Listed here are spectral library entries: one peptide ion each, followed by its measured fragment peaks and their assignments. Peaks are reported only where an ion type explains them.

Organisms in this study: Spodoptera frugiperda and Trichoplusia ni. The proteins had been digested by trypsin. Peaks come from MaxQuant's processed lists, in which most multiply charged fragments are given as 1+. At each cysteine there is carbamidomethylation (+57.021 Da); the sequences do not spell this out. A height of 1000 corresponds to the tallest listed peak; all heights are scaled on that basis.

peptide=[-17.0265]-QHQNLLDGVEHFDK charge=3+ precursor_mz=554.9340
120.080	67 [imm(F)]
129.102	61 [y1-H2O]
221.103	196 [a2]
249.098	216 [b2]
349.161	64 [a3]
377.158	187 [b3]
409.206	96 [y3]
416.201	71 [y7²⁺]
491.198	824 [b4]
576.290	277 [a5]
604.283	1000 [b5]
675.312	216 [y5]
717.369	74 [b6]
831.400	420 [y7]
889.416	160 [b8]
946.426	891 [y8]
1059.510	89 [y9]
P(correct): 99%

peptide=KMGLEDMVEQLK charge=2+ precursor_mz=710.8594
129.103	451 [y1-H2O]
130.086	82 [y1-NH3]
147.113	165 [y1]
260.139	51 [b2]
260.198	116 [y2]
371.232	31 [y3-NH3]
388.258	32 [y3]
517.300	72 [y4]
616.369	29 [y5]
674.315	40 [b6]
747.410	72 [y6]
787.351	25 [b7-H2O]
805.363	31 [b7]
862.440	82 [y7]
904.433	116 [b8]
991.472	134 [y8]
1033.474	131 [b9]
1104.546	54 [y9]
1144.543	22 [y10-NH3]
1161.574	386 [y10]
1274.605	27 [b11]
1292.611	141 [y11]
1420.719	1000 [prec]
P(correct): 99%

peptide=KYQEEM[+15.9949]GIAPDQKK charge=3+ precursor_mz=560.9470
129.103	161 [y1-H2O]
136.076	19 [imm(Y)]
147.113	66 [y1]
244.093	24 [internal-DQ]
275.207	20 [y2]
277.085	20 [internal-EM[+15.9949]]
292.167	18 [b2]
339.661	23 [b5²⁺]
341.147	61 [internal-PDQ]
343.697	136 [y6²⁺]
385.254	19 [y3-H2O]
386.241	19 [y3-NH3]
403.267	101 [y3]
412.185	27 [internal-APDQ]
420.226	73 [b3]
441.693	24 [b7²⁺]
469.241	35 [internal-PDQK]
518.296	81 [y4]
549.265	27 [b4]
615.347	1000 [y5]
660.301	23 [b5-H2O]
668.371	21 [y6-H2O]
678.302	110 [b5]
686.384	755 [y6]
799.474	26 [y7]
807.332	47 [b6-H2O]
818.372	87 [b7-CH4SO]
825.346	109 [b6]
856.495	127 [y8]
865.354	89 [b7-NH3]
882.367	584 [b7]
967.458	119 [a8]
995.455	104 [b8]
1066.481	29 [b9]
P(correct): 99%

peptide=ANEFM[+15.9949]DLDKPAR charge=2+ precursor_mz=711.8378
120.081	210 [imm(F)]
175.119	300 [y1]
186.087	489 [b2]
315.131	523 [b3]
343.210	990 [y3]
471.306	1000 [y4]
586.336	328 [y5]
814.440	577 [y7]
897.488	424 [y8-CH4SO]
1108.559	378 [y9]
P(correct): 99%